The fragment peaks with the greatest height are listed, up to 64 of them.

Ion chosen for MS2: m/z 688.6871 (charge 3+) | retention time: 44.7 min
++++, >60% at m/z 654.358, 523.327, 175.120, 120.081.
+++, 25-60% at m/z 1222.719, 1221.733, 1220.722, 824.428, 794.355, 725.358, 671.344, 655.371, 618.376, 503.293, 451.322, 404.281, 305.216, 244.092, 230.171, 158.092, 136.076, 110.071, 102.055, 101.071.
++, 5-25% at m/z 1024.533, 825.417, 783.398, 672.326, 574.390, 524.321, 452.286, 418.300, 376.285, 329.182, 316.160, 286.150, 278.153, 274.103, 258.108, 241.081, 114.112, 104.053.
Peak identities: 175.12: y1 +R, 725.36: y6, 824.43: y7 +V, 1024.53: y9 +SL, 452.29: b1 +(+304.21)-F, 523.33: b2 +A, 654.36: b3 +M, 783.40: b4 +E, 158.09: y1-NH3, 286.15: y2-NH3, 258.11: int EQ, 101.07: immonium Q, 102.06: immonium E, 104.05: immonium M, 120.08: immonium F, 136.08: immonium Y, 305.22: whole tag
Hits: {"(+304.21)-FAMEQESLVSTYAQR": 0.99}
Mods: a TMTpro tag on the N-terminus | Chemical formula: C84[13C]7H143N21[15N]2O29S | Precursor mass error: +3.7 ppm | Bonds covered: 8 of 14 | Protein: A-kinase anchor protein SPHKAP (Sphkap, Q6NSW3)

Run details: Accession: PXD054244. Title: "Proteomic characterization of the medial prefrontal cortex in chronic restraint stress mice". Species sampled: Mus musculus. Sample details: material: medial prefrontal cortex. enzyme=trypsin. The peptides were measured on Orbitrap Fusion Lumos.